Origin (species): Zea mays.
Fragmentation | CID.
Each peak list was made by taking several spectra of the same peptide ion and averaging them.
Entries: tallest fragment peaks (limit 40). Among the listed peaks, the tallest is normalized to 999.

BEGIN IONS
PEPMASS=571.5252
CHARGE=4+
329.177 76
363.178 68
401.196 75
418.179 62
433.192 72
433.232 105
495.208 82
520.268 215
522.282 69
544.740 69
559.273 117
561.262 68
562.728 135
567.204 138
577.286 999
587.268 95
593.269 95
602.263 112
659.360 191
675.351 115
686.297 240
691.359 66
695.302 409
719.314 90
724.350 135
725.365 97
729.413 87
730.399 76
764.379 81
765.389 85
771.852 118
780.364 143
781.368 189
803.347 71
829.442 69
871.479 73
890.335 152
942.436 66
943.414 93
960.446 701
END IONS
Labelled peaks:
577.286  y_6
960.446  b_8
695.302  b_12++
686.297  b_12-H2O++
520.268  y_5
781.368  y_8
780.364  b_14++
724.350  y_7
771.852  b_14-NH3++
559.273  y_6-H2O
602.263  b_10++
433.232  y_4
725.365  y_7 M+1
593.269  b_10-H2O++
329.177  y_3-NH3
401.196  b_4
942.436  b_8-H2O
Putative IDs: {"ESALVWHHQDADLGFGSSQAK": 0.90}
Mods: none; Formula: C100H147N29O33; Share of listed intensity explained: 65%; Order not shown by the fragments: E1-L4, V5-H8, Q9-D10, A11-D12, S18-K21